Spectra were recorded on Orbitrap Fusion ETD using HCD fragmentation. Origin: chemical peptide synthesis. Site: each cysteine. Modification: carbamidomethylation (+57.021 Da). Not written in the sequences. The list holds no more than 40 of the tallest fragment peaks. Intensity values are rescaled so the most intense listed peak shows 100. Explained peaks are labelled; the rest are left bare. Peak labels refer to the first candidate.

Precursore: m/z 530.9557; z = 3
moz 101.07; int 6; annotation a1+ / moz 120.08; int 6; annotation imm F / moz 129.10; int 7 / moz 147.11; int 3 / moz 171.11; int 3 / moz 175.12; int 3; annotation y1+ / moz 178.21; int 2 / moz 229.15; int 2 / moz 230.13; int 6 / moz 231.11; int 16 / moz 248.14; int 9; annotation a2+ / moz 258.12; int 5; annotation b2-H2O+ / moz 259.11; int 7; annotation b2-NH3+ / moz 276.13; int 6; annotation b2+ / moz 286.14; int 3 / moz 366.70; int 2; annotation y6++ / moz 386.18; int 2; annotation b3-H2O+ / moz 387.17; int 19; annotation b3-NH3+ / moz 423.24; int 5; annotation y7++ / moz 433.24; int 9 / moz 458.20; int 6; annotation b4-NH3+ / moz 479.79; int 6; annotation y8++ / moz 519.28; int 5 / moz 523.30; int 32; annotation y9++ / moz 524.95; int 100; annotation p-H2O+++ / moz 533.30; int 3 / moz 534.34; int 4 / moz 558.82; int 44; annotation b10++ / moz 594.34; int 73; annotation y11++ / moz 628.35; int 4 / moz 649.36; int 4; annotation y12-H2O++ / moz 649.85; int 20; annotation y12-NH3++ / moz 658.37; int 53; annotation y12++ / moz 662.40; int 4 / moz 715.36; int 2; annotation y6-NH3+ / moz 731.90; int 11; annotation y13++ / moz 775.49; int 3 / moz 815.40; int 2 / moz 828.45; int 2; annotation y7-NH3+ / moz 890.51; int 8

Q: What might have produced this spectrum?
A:
- QFQAASLLTRGWGR 0.99

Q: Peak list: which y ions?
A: y1, y6, y7, y8, y9, y11, y12 and y13.